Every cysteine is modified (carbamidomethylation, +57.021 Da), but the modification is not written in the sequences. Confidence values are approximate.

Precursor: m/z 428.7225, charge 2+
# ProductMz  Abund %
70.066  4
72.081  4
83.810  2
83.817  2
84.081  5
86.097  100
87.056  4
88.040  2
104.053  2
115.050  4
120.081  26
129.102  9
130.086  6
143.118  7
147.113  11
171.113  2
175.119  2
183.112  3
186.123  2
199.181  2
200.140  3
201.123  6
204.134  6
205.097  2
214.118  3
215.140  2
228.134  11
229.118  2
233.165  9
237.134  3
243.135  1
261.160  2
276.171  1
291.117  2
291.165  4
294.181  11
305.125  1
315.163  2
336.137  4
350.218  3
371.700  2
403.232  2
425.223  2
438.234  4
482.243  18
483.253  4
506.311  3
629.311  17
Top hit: GGLFGMFK
Assignment confidence: 0.99
Alternative assignments: none close
Modifications: none; Calculated mass: 855.4313 Da; Precursor error: -1.0 ppm; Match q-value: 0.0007; Protein match: Ankyrin-2 (PSYICH_LOCUS9290, A0A9P0CU19); Residues: 5831-5838; Precursor neutral mass: 855.430 Da
Ions assigned: immonium K-NH3 at 84.081 | immonium L/I at 86.097 | a2 at 87.056 | immonium M at 104.053 | b2 at 115.050 | immonium F at 120.081 | y1-H2O at 129.102 | y1-NH3 at 130.086 | internal GL-CO at 143.118 | y1 at 147.113 | internal GL at 171.113 | a3 at 200.140 | internal FG at 205.097 | b3 at 228.134 | internal LF-CO at 233.165 | internal LF at 261.160 | y2-H2O at 276.171 | y2 at 294.181 | internal FGM at 336.137 | y6(2+) at 371.700 | y3 at 425.223 | y4 at 482.243 | y5 at 629.311
Probable second peptide in the scan: VHLVGIDIFSGK (3+, m/z 428.91): y2 at 204.134 | b2 at 237.134 | y3 at 291.165 | b3 at 350.218 | y4 at 438.234 | b5 at 506.311

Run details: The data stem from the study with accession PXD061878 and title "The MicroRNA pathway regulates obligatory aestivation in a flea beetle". The biological material was derived from Psylliodes chrysocephalus. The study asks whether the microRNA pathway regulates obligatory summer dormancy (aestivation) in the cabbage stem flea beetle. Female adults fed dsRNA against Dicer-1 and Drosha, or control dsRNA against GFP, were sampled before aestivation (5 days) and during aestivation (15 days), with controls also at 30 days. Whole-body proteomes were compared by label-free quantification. Experimental condition: material: whole body, adult females (pool of 4). Protease for the digest: trypsin. Acquisition details: instrument Q Exactive, fragmentation HCD.